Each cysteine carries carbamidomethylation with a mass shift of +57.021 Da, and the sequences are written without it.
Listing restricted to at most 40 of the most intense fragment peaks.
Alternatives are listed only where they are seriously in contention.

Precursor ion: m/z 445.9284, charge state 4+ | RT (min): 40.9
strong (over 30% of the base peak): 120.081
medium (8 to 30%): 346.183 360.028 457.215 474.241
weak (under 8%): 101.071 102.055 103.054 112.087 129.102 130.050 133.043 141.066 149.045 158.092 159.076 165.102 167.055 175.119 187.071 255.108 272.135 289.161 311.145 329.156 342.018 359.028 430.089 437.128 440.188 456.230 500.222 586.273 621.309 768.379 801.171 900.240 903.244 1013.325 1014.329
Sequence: GECQSEGVLFFQGNR with an iron(III) ion in place of three protons (+52.911 Da) (unlocalised) (confidence 90%)
Observed mass: 1779.684 Da
Interpreted peaks: 175.119 -> y1, 289.161 -> y2, 346.183 -> y3, 474.241 -> y4, 621.309 -> y5, 768.379 -> y6, 187.071 -> b2, 801.171 -> b7, 900.240 -> b8, 1013.325 -> b9, 158.092 -> y1-NH3, 272.135 -> y2-NH3, 329.156 -> y3-NH3, 456.230 -> y4-H2O, 457.215 -> y4-NH3, 159.076 -> a2, 101.071 -> imm Q, 102.055 -> imm E, 112.087 -> imm R-NH3, 120.081 -> imm F, 133.043 -> imm C(cam), 1014.329 -> b9 iso1

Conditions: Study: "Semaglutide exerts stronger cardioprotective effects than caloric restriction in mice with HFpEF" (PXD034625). Sample from Mus musculus. Sample details: material: blood plasma. Proteolysis was carried out with trypsin. Spectra were acquired by HCD fragmentation.